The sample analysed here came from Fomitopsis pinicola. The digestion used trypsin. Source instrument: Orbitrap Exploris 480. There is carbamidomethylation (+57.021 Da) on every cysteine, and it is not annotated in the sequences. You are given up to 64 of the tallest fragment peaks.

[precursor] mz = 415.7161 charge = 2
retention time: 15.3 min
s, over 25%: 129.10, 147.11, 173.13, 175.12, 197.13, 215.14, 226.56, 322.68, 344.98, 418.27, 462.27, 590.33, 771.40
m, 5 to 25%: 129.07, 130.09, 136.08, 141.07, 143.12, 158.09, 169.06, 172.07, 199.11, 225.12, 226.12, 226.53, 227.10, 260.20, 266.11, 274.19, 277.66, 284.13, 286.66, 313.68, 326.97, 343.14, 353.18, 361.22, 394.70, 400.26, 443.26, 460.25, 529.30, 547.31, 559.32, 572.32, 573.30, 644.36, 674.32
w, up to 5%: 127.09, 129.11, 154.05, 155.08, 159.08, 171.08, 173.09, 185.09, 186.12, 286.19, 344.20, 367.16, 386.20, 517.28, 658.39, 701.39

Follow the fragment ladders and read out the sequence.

The precursor at m/z 415.7161, charge 2+, has a neutral mass of 829.418 Da.

y series, reading in from the C-terminus, initial value water plus a proton (19.018):
y1 147.11: +128.09 = K
y2 260.20: +113.09 = L/I
y4 418.27: +158.07 = perhaps A + S, or G + T (order unknown)
y5 547.31: +129.04 = E
y6 644.36: +97.05 = P
y7 701.39: +57.03 = G
From the last y ion to the whole peptide (MH+): 129.03 = E

Combined: EGPE(158.07 Da)LK. These steps give only the mass of each gap. L is written for L/I.

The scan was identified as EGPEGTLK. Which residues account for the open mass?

158.07: GT, 158.069 by calculation
Calculated mass 829.418 Da; observed 829.418 Da.

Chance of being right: 99%
Ions assigned: y1-18 = 129.10; y1-17 = 130.09; y1 = 147.11; a2 = 159.08; b2-18 = 169.06; y2 = 260.20; b3-18 = 266.11; b3 = 284.13; y6-18^2+ = 313.68; y6^2+ = 322.68; y4-18 = 400.26; y4 = 418.27; y5-18 = 529.30; y5 = 547.31; y6 = 644.36; y7 = 701.39